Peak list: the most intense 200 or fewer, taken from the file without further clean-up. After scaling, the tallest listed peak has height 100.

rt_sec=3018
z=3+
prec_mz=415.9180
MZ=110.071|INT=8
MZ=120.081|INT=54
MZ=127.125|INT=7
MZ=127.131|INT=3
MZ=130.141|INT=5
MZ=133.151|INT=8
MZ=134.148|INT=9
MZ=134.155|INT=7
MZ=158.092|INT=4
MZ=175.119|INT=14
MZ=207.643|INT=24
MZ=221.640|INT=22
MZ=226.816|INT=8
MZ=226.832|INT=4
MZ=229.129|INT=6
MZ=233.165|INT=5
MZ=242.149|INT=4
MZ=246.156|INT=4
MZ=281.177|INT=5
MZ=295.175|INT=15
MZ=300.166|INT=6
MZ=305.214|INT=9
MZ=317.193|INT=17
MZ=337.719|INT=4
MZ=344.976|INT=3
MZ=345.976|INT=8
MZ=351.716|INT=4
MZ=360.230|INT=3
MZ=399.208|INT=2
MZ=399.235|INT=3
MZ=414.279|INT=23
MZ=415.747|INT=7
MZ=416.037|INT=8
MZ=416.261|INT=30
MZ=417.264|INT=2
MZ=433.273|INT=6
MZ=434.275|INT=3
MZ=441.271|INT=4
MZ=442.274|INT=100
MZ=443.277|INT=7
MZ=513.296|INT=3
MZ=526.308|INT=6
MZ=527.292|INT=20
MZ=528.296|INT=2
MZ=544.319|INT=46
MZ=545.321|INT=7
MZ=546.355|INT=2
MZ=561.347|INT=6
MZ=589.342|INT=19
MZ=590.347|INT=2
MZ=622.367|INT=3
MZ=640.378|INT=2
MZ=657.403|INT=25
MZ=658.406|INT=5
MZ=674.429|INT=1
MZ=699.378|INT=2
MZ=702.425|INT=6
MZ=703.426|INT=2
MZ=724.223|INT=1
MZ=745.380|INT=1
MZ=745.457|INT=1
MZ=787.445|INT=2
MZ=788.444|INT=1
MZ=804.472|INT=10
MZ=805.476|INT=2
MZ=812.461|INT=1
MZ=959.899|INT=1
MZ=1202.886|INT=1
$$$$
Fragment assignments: 175.119 y1+ | 246.156 y2+ | 317.193 y3+ | 544.319 y5+ | 657.403 y6+ | 804.472 y7+ | 442.274 b1+ | 221.640 b1++ | 589.342 b2+ | 295.175 b2++ | 702.425 b3+ | 351.716 b3++ | 158.092 y1-NH3+ | 229.129 y2-NH3+ | 300.166 y3-NH3+ | 399.235 y4-NH3+ | 527.292 y5-NH3+ | 640.378 y6-NH3+ | 787.445 y7-NH3+ | 414.279 a1+ | 561.347 a2+ | 674.429 a3+ | 242.149 internal LQ | 110.071 immonium H | 120.081 immonium F | 305.214 intact tag | 127.125 reporter | 127.131 reporter | 130.141 reporter | 133.151 reporter | 134.148 reporter | 134.155 reporter | 443.277 b1+ isotope | 528.296 y5-NH3+ isotope | 545.321 y5+ isotope | 590.347 b2+ isotope | 658.406 y6+ isotope | 703.426 b3+ isotope | 788.444 y7-NH3+ isotope | 805.476 y7+ isotope
Ranked matches: {"[+304.2071]-HFLQVAAR": "99%"}
PTMs: a TMTpro tag on the N-terminus | Formula: C51[13C]7H93N15[15N]2O13 | Monoisotopic mass: 1244.7314 Da | Precursor mass error: +0.6 ppm | Explained intensity: 77% | Precursor neutral mass: 1244.732 Da

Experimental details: The proteins were cleaved with trypsin. The data come from Orbitrap Fusion Lumos.